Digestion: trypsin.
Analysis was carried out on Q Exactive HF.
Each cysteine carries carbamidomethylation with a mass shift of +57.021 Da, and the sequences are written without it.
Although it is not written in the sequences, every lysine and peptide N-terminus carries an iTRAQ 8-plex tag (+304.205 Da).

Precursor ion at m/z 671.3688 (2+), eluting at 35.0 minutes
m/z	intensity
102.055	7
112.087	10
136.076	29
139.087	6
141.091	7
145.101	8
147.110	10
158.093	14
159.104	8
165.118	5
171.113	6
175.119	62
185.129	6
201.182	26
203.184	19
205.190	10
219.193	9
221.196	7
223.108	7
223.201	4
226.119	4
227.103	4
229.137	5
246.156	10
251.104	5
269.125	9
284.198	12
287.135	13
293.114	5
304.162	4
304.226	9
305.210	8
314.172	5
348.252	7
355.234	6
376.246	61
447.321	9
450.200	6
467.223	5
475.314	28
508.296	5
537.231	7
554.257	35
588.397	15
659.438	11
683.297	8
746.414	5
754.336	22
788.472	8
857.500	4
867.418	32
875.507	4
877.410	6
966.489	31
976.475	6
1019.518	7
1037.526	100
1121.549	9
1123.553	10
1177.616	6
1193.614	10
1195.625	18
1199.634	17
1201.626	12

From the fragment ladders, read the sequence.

Taking the precursor at m/z 671.3688 with its charge of 2+, we get a neutral mass of 1340.723 Da.

From the C-terminus, the y series, with water plus one proton (19.018) as its origin:
y1 175.119: +156.101 = R
y2 304.162: +129.043 = E
y3 467.223: +163.061 = Y
y4 554.257: +87.034 = S
y5 683.297: +129.040 = E
y6 754.336: +71.039 = A
y7 867.418: +113.082 = L/I
y8 966.489: +99.071 = V
Mass difference, last y ion to MH+: 375.24 = A with the terminal +304.21

With a proton (1.007) as the starting point, the b ladder from the N-terminus reads:
b1 376.246: +375.239 = A with the terminal +304.21
b2 475.314: +99.068 = V
b3 588.397: +113.083 = L/I
b4 659.438: +71.041 = A
b5 788.472: +129.034 = E
b6 875.507: +87.035 = S
Going from the last b ion to the whole peptide (MH+ minus water): 448.21 = a stretch of undetermined residues

Peptide: AVLAESYER | calculated mass: 1340.724 Da. The ladders do not distinguish L from I.

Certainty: 0.99
Peak assignments: 175.119 = y1+; 304.162 = y2+; 467.223 = y3+; 554.257 = y4+; 683.297 = y5+; 754.336 = y6+; 867.418 = y7+; 966.489 = y8+; 376.246 = b1+; 475.314 = b2+; 588.397 = b3+; 659.438 = b4+; 788.472 = b5+; 875.507 = b6+; 158.093 = y1-NH3+; 287.135 = y2-NH3+; 450.200 = y3-NH3+; 537.231 = y4-NH3+; 857.500 = b6-H2O+; 348.252 = a1+; 447.321 = a2+; 185.129 = internal LA; 223.108 = internal SY-CO; 251.104 = internal SY; 284.198 = internal VLA; 293.114 = internal YE; 314.172 = internal LAE; 102.055 = E immonium; 112.087 = R-NH3 immonium; 136.076 = Y immonium; 305.210 = tag ion